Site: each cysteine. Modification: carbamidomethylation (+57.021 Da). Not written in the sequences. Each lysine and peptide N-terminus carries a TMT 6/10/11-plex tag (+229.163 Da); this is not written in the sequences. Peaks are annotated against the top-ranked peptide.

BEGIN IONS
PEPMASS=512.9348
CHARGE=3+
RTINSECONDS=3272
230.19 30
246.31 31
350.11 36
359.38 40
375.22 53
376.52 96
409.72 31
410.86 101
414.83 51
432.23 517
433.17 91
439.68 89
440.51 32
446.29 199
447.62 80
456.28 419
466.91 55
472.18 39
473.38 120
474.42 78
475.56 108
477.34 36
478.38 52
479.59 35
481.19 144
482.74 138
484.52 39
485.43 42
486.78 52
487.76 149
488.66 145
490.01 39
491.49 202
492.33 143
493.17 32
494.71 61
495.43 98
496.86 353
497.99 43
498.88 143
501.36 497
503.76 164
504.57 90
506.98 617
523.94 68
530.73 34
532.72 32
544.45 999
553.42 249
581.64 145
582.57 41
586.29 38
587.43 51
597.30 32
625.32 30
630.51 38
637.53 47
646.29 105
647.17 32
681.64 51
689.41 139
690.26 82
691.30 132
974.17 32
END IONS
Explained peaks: y2 246.31, y3 375.22, y4 432.23, y10^2+ 503.76, b5 689.41, b6^2+ 410.86, b7^2+ 446.29, b8^2+ 496.86, b9^2+ 553.42, b8-18^2+ 487.76, b9-18^2+ 544.45, b10^2+ or y12-17^2+ 581.64, y6 or b11^2+ 646.29, parent-18^3+ 506.98, y4 iso1 433.17, b5 iso1 690.26
Likeliest peptide: ETASAMATLGEAR, 99%
Molecular formula: C60[13C]4H110N17[15N]O23S
Mass error: +0.6 ppm
Intensity explained: 50%
Bond coverage: 8 of 12
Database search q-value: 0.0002
Measured neutral mass: 1535.783 Da
Order not shown by the fragments: E1-A3, S4-A5, A12-R13

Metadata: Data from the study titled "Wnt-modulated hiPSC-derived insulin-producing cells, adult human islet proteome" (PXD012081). Organism(s): Homo sapiens. Sample details: run type: fraction series; material: hiPSC-derived pancreatic endocrine cells and adult pancreatic islets (mixed in TMT pool); extract: basic pH reversed-phase peptide fraction. Proteins were digested with trypsin. Mass spectrometer Orbitrap Fusion, fragmentation CID. MS2 resolution: low (0.5 m/z tolerance).